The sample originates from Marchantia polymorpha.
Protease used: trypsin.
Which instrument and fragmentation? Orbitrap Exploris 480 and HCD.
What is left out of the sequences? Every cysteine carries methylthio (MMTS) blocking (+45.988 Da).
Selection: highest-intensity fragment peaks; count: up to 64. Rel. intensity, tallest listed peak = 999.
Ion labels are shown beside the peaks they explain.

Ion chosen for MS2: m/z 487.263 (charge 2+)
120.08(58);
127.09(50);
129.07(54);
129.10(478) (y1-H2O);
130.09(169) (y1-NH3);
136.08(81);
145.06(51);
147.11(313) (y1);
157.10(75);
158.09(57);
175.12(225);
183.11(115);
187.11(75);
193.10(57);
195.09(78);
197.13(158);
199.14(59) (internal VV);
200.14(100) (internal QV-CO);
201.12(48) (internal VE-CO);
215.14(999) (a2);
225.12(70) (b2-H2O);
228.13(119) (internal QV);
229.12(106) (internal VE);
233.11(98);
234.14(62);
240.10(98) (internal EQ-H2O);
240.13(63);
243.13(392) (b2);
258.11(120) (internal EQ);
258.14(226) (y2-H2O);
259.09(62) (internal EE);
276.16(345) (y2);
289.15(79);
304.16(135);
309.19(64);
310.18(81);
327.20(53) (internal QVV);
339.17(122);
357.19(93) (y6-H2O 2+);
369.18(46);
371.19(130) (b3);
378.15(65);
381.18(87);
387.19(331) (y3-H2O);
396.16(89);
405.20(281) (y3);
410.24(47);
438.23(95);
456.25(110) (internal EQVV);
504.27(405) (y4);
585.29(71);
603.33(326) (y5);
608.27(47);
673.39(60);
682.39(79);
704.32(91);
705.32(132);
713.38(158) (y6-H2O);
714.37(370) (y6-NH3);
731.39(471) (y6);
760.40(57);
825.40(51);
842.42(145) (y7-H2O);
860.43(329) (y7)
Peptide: LEQVVEEK
Reliability: 99%
PTMs: none | Chemical formula: C42H72N10O16 | Theoretical neutral mass: 972.5128 Da | Share of listed intensity explained: 71% | Neutral mass: 972.511 Da